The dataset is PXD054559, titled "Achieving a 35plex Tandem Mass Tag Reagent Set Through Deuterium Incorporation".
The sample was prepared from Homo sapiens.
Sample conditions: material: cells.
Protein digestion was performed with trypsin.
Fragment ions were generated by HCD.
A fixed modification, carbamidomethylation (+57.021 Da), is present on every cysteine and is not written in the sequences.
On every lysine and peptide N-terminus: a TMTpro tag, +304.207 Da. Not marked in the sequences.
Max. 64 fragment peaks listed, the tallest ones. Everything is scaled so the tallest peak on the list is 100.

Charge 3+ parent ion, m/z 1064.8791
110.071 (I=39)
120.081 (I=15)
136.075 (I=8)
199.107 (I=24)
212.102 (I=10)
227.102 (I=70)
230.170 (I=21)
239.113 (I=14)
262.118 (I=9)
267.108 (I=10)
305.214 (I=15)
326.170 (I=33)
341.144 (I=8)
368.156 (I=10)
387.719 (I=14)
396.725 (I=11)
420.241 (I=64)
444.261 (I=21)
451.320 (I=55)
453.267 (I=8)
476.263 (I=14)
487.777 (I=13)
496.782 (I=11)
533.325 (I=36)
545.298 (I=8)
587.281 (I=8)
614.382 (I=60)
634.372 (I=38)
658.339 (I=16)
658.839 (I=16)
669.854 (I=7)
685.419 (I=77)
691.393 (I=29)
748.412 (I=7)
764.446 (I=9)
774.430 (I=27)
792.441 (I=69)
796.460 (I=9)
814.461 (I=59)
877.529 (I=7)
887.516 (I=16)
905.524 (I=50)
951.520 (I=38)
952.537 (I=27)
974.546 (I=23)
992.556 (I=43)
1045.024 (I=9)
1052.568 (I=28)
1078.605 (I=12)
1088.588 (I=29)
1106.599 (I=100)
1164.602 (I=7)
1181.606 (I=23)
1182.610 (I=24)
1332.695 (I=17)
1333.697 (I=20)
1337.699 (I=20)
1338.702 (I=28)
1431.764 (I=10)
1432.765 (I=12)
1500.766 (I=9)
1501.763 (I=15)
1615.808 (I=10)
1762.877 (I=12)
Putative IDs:
1. DITGTLSNPEVFNYGVETHEAYK (confidence 0.99)
Chemical formula: C131[13C]14H220N30[15N]4O46; Calculated mass: 3191.6272 Da; Mass error: -3.7 ppm; Explained intensity: 86%; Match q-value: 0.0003; Source protein: Ribosyldihydronicotinamide dehydrogenase [quinone] (NQO2, P16083); Species: Homo sapiens
Explained peaks: {"b8": 1106.599, "y3": 685.419, "internal PE": 227.102, "b5": 792.441, "b1": 420.241, "y2": 614.382, "y4": 814.461, "y1": 451.320, "b6": 905.524, "b7": 992.556, "immonium H": 110.071, "y5": 951.520, "b3": 634.372, "b2": 533.325, "internal PEV": 326.170, "b4": 691.393, "b8-H2O": 1088.588, "y6": 1052.568, "y9 13C": 1338.702, "b5-H2O": 774.430, "y7 13C": 1182.610, "internal PE-CO": 199.107, "b7-H2O": 974.546, "y7": 1181.606, "y9": 1337.699, "b10 13C": 1333.697, "b10": 1332.695, "b6-H2O": 887.516, "immonium F": 120.081, "y10 13C": 1501.763, "whole tag": 305.214, "internal TH": 239.113, "y5^2": 476.263, "b11 13C": 1432.765, "a8": 1078.605, "internal HE": 267.108, "internal ETH": 368.156, "internal NP": 212.102, "b11": 1431.764, "a5": 764.446, "y10": 1500.766, "internal FN": 262.118, "internal PEVFN": 587.281, "immonium Y": 136.075, "internal NPE": 341.144, "a6": 877.529}